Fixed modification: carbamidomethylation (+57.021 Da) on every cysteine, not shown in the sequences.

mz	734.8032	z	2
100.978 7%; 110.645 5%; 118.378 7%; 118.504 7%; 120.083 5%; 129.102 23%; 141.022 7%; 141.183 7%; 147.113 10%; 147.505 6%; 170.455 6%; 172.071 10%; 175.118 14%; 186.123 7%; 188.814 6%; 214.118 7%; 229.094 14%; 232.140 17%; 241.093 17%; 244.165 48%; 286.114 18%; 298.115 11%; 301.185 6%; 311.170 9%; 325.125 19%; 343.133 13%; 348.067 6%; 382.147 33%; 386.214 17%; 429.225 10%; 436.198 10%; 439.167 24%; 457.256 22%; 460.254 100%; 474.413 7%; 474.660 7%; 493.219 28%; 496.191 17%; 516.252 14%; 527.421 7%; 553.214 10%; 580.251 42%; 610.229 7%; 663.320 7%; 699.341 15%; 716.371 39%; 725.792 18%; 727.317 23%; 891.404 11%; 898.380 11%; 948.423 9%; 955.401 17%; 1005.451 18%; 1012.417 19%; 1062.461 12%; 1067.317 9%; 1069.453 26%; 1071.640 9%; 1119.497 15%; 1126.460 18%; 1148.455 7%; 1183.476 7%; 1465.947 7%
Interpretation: GGGGGGGGGGGNFSGGM[Oxidation]GR [99%]
PTMs: oxidation on M17
Molecular formula: C55H85N23O23S
Monoisotopic mass: 1467.5909 Da
Bonds covered: 14 of 18
Order taken from the database: G11-N12, G16-M17
Marked peaks: y1 (175.118); y2 (232.140); y4 (436.198); y5 (493.219); y6 (580.251); y7 (727.317); y9 (898.380); y10 (955.401); y11 (1012.417); y12 (1069.453); y13 (1126.460); y14 (1183.476); b3 (172.071); b4 (229.094); b5 (286.114); b6 (343.133); y6-CH4SO (516.252); y7-CH4SO (663.320); y10-CH4SO (891.404); y11-CH4SO (948.423); y12-CH4SO (1005.451); y13-CH4SO (1062.461); y14-CH4SO (1119.497); b6-H2O (325.125); b7-H2O (382.147); b8-H2O (439.167); b9-H2O (496.191); b10-H2O (553.214); b11-H2O (610.229); precursor-H2O²⁺ (725.792); imm(F) (120.083)

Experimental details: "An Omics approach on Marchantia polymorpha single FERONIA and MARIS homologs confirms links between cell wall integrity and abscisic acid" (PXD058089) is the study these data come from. The biological material was derived from Marchantia polymorpha. Sample conditions: run type: fraction series; material: thallus with rhizoids; pooled conditions: Tak-1, Tak-2, Mpfer-1, Mpmri-1; extract: strong cation exchange fractionation; fraction: SCX fraction 5. Digestion was done with trypsin. Measured on Q Exactive Plus (HCD).